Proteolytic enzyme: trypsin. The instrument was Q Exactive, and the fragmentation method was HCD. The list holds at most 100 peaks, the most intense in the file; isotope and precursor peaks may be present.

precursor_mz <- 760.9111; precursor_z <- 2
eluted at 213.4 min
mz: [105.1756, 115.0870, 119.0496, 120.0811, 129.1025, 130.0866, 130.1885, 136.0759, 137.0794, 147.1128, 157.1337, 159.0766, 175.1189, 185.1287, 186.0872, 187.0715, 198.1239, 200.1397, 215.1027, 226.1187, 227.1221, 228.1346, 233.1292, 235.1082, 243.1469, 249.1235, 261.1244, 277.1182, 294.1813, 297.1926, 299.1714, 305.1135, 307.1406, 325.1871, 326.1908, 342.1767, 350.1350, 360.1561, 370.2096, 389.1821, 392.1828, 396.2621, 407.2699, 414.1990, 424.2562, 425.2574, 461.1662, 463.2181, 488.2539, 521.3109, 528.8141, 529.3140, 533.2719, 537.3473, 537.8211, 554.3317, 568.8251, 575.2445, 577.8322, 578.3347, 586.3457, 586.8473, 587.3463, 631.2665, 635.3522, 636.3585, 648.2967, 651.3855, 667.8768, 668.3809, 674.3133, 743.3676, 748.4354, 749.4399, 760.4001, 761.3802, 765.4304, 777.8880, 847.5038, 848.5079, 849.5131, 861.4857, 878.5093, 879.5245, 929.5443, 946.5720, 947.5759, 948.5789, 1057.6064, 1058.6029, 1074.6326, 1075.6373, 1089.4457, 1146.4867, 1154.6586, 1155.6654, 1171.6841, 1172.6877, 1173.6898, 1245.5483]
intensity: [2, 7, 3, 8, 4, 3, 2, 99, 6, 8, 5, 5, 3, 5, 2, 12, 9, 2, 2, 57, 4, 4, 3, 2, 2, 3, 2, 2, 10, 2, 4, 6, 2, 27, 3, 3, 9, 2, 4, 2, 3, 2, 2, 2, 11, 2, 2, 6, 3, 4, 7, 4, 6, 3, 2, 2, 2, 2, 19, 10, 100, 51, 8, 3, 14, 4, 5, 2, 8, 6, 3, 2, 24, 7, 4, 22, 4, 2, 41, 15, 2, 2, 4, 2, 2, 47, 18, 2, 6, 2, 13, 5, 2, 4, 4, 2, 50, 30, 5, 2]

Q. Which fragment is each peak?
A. 147.1128 y1 +K, 294.1813 y2 +F, 407.2699 y3 +L, 521.3109 y4 +N, 635.3522 y5 +N, 748.4354 y6 +L, 847.5038 y7 +V, 424.2562 y7 2+, 946.5720 y8 +V, 1074.6326 y9 +Q, 537.8211 y9 2+, 1171.6841 y10 +P, 586.3457 y10 2+, 667.8768 y11 2+ +Y, 187.0715 b2 +DA, 350.1350 b3 +Y, 575.2445 b5 +PQ, 674.3133 b6 +V, 129.1025 y1-H2O, 130.0866 y1-NH3, 929.5443 y8-NH3, 1057.6064 y9-NH3, 1154.6586 y10-NH3, 577.8322 y10-NH3 2+, 159.0766 a2, 198.1239 internal PQ-CO, 200.1397 internal QV-CO, 226.1187 internal PQ, 228.1346 internal QV, 233.1292 internal YP-CO, 235.1082 internal AY, 261.1244 internal YP, 325.1871 internal PQV, 342.1767 internal LNN, 389.1821 internal YPQ, 488.2539 internal YPQV, 651.3855 internal PQVVLN, 120.0811 imm F, 136.0759 imm Y, 137.0794 imm Y iso1, 227.1221 internal PQ iso1, 326.1908 internal PQV iso1, 578.3347 y10-NH3 2+ iso1, 586.8473 y10 2+ iso1, 587.3463 y10 2+ iso2, 636.3585 y5 iso1, 668.3809 y11 2+ iso1, 749.4399 y6 iso1, 848.5079 y7 iso1, 849.5131 y7 iso2, 947.5759 y8 iso1, 948.5789 y8 iso2, 1058.6029 y9-NH3 iso1, 1075.6373 y9 iso1, 1155.6654 y10-NH3 iso1, 1172.6877 y10 iso1, 1173.6898 y10 iso2

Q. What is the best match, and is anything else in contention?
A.
1. DAYPQVVLNNLFK (prob. 99%)